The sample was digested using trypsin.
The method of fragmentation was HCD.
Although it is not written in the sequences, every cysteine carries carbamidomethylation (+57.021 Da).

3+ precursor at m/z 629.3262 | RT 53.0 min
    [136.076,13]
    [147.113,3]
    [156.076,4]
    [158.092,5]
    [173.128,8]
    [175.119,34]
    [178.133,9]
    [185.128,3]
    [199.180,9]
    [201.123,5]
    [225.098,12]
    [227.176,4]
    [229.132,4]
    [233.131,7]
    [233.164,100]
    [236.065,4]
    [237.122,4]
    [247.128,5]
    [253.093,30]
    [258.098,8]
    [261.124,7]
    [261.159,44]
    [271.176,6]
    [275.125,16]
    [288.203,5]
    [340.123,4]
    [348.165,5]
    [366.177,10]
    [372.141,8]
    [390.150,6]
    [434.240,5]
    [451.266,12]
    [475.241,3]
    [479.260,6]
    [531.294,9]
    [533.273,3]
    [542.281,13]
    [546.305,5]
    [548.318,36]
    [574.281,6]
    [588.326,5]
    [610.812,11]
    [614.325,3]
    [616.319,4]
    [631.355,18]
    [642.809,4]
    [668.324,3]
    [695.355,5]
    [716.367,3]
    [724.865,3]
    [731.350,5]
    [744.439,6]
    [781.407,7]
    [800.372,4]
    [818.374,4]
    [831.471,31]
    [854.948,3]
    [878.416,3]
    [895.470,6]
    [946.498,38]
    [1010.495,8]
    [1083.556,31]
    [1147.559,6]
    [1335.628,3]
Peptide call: LFLLDHHDSIM(+15.99)PYLR
Probability: 98%
Chemical formula: C87H132N22O23S; Monoisotopic mass: 1884.9556 Da; Mass error: +0.6 ppm; Cleavages seen: 10 of 14; Measured neutral mass: 1884.957 Da
Ions assigned:
* 136.076 = immonium Y
* 158.092 = y1-NH3
* 173.128 = int(SI-CO)
* 175.119 = y1
* 199.180 = int(LL-CO)
* 201.123 = int(SI)
* 225.098 = int(DH-CO)
* 227.176 = int(LL)
* 233.164 = a2
* 247.128 = int(HH-CO)
* 253.093 = int(DH)
* 261.124 = int(PY)
* 261.159 = b2
* 271.176 = y2-NH3
* 275.125 = int(HH)
* 288.203 = y2
* 340.123 = int(HDS)
* 366.177 = int(LDH)
* 390.150 = int(DHH)
* 434.240 = y3-NH3
* 451.266 = y3
* 479.260 = int(LLDH)
* 531.294 = y4-NH3
* 542.281 = y9-CH4SO²⁺
* 548.318 = y4
* 574.281 = y9²⁺
* 610.812 = y10-CH4SO²⁺
* 631.355 = y5-CH4SO
* 642.809 = y10²⁺
* 695.355 = y5
* 744.439 = y6-CH4SO
* 831.471 = y7-CH4SO
* 895.470 = y7
* 946.498 = y8-CH4SO
* 1010.495 = y8
* 1083.556 = y9-CH4SO
* 1147.559 = y9